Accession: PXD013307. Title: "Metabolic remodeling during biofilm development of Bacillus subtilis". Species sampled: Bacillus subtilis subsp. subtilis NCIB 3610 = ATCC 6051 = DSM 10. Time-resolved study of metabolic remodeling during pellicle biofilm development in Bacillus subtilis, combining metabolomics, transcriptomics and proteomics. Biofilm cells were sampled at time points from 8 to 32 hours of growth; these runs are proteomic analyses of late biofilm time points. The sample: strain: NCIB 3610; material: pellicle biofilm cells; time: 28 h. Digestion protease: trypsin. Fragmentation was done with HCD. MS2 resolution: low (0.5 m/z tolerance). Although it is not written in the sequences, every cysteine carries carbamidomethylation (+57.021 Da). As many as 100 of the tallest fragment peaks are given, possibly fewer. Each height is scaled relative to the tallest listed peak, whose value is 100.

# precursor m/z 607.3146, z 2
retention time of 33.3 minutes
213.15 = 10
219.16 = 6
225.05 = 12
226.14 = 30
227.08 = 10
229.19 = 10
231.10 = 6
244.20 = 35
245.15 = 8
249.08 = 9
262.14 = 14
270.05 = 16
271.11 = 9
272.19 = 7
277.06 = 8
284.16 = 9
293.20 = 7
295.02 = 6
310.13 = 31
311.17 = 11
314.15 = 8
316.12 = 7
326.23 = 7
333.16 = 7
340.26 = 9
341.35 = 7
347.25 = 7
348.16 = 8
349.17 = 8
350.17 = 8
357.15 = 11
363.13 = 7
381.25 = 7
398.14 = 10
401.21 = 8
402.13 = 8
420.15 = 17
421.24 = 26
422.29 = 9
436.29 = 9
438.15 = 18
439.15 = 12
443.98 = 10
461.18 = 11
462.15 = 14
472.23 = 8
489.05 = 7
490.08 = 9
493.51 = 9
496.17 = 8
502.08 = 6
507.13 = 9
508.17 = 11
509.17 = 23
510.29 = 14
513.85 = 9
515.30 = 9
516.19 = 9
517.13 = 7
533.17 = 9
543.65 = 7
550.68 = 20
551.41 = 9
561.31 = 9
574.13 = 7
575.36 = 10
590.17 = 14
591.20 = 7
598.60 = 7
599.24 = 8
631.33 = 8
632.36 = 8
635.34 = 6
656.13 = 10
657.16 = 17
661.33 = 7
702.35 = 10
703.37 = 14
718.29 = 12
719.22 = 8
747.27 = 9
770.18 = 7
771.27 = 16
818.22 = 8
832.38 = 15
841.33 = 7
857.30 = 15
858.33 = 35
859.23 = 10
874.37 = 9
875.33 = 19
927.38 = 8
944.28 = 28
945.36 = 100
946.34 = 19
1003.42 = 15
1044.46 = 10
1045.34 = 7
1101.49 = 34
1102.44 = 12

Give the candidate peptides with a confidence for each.
LGVSSNFAQYK, confident, 99%

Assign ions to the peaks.
270.05 b3, 310.13 y2, 357.15 b4, 420.15 y3-H2O, 438.15 y3, 509.17 y4, 550.68 y10 2+, 656.13 y5, 857.30 y7, 927.38 y8-NH3, 944.28 y8

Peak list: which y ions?
y2, y3, y4, y5, y7, y8 and y10.

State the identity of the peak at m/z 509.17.
m/z 509.17 is labelled y4, which refers to the last 4 residues (AQYK), charge 1+.